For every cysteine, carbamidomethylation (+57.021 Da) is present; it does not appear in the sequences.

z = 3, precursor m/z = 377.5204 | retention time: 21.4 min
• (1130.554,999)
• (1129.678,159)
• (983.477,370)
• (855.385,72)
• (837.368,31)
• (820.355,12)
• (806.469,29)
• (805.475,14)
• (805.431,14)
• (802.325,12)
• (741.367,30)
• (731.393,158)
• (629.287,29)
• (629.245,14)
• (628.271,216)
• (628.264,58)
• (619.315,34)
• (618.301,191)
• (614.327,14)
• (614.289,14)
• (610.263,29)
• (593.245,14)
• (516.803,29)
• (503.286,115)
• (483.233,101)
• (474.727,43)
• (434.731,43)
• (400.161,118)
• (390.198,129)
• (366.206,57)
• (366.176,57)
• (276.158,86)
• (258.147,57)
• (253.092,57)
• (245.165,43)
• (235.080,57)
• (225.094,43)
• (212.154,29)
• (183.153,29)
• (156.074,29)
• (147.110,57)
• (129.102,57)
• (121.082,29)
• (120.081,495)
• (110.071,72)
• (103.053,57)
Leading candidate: FDHIDINEK
Conf.: 99%
Modified residues: none | Elemental formula: C50H75N13O17 | Precursor mass error: -0.9 ppm | Share of listed intensity explained: 80% | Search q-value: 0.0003 | Residues whose order the peaks leave open: E8-K9
Peak annotations: 110.071 -> imm. H, 120.081 -> imm. F, 129.102 -> y1-H2O, 253.092 -> internal DH, 258.147 -> y2-H2O, 276.158 -> y2, 366.176 -> internal DHI, 366.206 -> y6^2+, 390.198 -> y3, 400.161 -> b3, 434.731 -> y7^2+, 483.233 -> y8-H2O^2+, 503.286 -> y4, 610.263 -> b5-H2O, 618.301 -> y5, 628.271 -> b5, 731.393 -> y6, 741.367 -> b6, 855.385 -> b7, 983.477 -> y8, 1130.554 -> precursor

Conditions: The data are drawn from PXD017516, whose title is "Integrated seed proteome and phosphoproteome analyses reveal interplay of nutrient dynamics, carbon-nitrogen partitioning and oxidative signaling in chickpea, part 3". The sample derives from Cicer arietinum. Proteins were proteolysed with trypsin. Data were collected on TripleTOF 6600.